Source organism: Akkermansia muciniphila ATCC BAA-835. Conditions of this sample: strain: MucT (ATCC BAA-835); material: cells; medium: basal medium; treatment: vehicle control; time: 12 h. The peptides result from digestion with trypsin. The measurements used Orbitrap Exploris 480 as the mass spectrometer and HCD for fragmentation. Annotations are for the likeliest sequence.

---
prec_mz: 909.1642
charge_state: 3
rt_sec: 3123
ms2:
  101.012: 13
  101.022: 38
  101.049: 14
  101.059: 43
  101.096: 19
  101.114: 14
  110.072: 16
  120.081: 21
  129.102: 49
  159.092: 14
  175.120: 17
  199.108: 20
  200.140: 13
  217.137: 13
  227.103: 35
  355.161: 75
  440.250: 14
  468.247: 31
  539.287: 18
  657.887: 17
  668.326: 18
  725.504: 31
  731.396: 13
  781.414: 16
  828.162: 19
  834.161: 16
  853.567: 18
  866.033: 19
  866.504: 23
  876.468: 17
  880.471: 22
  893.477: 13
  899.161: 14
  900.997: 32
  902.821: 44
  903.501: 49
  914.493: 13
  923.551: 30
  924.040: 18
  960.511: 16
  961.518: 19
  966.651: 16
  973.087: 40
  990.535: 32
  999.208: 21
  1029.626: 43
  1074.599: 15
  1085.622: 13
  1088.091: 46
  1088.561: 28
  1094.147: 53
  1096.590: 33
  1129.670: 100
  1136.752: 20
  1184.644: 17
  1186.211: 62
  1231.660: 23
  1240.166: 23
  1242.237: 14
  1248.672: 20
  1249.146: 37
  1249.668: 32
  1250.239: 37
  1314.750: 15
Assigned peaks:
y1	175.120
y19^2	1096.590
y22^2	1240.166
y19-17^2	1088.091
y22-17^2	1231.660
precursor-17^3	903.501
Imm-F	120.081
Peptide matches: {"VFSSLPIEEIRGELMEALRVPSPR": 0.60}
Neutral mass: 2724.471 Da